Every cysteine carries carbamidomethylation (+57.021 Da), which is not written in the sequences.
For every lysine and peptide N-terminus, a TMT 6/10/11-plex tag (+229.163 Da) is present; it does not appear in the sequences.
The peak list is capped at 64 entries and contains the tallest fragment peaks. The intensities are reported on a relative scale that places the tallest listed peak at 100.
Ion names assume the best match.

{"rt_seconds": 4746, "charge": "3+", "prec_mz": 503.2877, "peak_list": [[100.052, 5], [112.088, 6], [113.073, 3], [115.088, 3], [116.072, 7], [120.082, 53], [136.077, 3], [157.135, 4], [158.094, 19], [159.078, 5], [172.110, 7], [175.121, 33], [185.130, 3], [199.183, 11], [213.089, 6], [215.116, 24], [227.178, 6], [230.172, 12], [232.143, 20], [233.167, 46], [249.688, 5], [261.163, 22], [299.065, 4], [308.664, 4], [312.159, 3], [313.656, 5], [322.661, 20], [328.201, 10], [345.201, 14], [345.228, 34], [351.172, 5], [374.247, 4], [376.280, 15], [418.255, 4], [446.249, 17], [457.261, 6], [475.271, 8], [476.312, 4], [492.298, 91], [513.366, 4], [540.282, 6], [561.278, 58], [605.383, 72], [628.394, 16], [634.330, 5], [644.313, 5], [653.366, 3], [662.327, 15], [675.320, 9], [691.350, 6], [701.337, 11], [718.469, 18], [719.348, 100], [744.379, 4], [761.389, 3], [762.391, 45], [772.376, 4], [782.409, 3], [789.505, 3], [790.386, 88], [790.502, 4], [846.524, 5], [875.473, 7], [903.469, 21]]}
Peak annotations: [(112.088, "R-17 immonium"), (120.082, "F immonium"), (157.135, "internal-AL-28"), (158.094, "y1-17"), (159.078, "internal-TG"), (175.121, "y1"), (185.130, "internal-AL"), (199.183, "internal-LL-28"), (215.116, "y2-17"), (227.178, "internal-LL"), (230.172, "intact tag"), (232.143, "y2"), (233.167, "internal-LF-28"), (261.163, "internal-LF"), (328.201, "y3-17"), (345.201, "b1"), (345.228, "y3"), (374.247, "internal-LLF"), (418.255, "a2"), (446.249, "b2"), (475.271, "y4-17"), (492.298, "y4"), (561.278, "b3"), (605.383, "y5"), (634.330, "a4"), (644.313, "b4-18"), (662.327, "b4"), (691.350, "a5"), (701.337, "b5-18"), (718.469, "y6"), (719.348, "b5"), (762.391, "a6"), (772.376, "b6-18"), (789.505, "y7"), (790.386, "b6"), (846.524, "y8"), (875.473, "a7"), (903.469, "b7")]
Top hit: DTDTGALLFIGR (0.99)
Modifications: only the fixed ones
Molecular formula: C64[13C]4H111N16[15N]O21
Calculated mass: 1506.8245 Da
Error: +11.1 ppm
Matched intensity: 85%
Backbone bonds with an ion: 11 of 11
Source protein: Pigment epithelium-derived factor (Serpinf1, P97298)
Measured neutral mass: 1506.841 Da
Another precursor seems to contribute: LGLDVEITTYR [z=3] - b3 513.366, y4 540.282, b4 628.394, y5 653.366, y6 782.409

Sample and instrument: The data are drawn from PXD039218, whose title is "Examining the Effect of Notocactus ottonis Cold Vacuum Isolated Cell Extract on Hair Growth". Recorded for this sample: organism: Mus musculus; material: skin; treatment: vehicle (propylene glycol, ethanol, water); time: 1 week; fraction: 4. Digestion: trypsin. MS/MS on Q Exactive, fragmentation by HCD.